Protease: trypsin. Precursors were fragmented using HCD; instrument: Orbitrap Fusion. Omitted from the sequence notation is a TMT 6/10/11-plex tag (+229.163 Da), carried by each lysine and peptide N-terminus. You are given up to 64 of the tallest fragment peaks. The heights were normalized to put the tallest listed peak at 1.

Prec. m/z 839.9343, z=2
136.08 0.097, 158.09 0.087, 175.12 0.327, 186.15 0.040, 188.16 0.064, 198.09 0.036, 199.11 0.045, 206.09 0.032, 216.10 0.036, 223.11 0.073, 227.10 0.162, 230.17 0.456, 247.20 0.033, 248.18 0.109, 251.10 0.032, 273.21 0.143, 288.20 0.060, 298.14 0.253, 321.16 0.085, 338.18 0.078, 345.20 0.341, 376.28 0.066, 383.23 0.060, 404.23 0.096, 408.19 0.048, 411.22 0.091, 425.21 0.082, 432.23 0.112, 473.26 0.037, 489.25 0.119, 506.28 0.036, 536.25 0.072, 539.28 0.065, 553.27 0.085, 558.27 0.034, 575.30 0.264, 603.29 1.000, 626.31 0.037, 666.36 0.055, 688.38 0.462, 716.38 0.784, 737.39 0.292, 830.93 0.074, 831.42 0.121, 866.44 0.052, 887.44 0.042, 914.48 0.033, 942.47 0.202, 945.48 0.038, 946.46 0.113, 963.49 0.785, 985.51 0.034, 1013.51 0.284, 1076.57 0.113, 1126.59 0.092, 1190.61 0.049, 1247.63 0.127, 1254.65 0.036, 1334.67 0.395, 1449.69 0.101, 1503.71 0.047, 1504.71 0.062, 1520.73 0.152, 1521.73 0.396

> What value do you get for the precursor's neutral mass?
By the relation M = (m/z − 1.00728) × 2, M is 1677.854 Da.

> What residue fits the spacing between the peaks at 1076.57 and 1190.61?
Difference 114.04, in line with asparagine (N) (residue mass 114.04).

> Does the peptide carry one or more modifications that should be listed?
Negative.

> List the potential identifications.
DSGNIPEAIQSYR - 99%

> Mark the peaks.
b4: 603.29
y8: 963.49
b5: 716.38
a5: 688.38
tag ion: 230.17
y12: 1334.67
b1: 345.20
y1: 175.12
y6: 737.39
b8: 1013.51
a4: 575.30
int. PEA: 298.14
b7: 942.47
int. PE: 227.10
y11: 1247.63
prec-NH3++: 831.42
b3: 489.25
y8-NH3: 946.46
y9: 1076.57
b2: 432.23
immonium Y: 136.08
a2: 404.23
b9: 1126.59
int. IPEA: 411.22
y1-NH3: 158.09
y2-NH3: 321.16
y4: 553.27
y3: 425.21
y2: 338.18
prec-H2O++: 830.93
int. SY-CO: 223.11
y4-NH3: 536.25
int. PEAIQ: 539.28
y5: 666.36
y7: 866.44
y10: 1190.61
y3-NH3: 408.19
int. PE-CO: 199.11
y8-H2O: 945.48
int. PEAIQS: 626.31
int. QS: 216.10
b10: 1254.65
int. QS-H2O: 198.09
a8: 985.51
a7: 914.48
int. SY: 251.10

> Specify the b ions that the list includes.
b1, b2, b3, b4, b5, b7, b8, b9 and b10.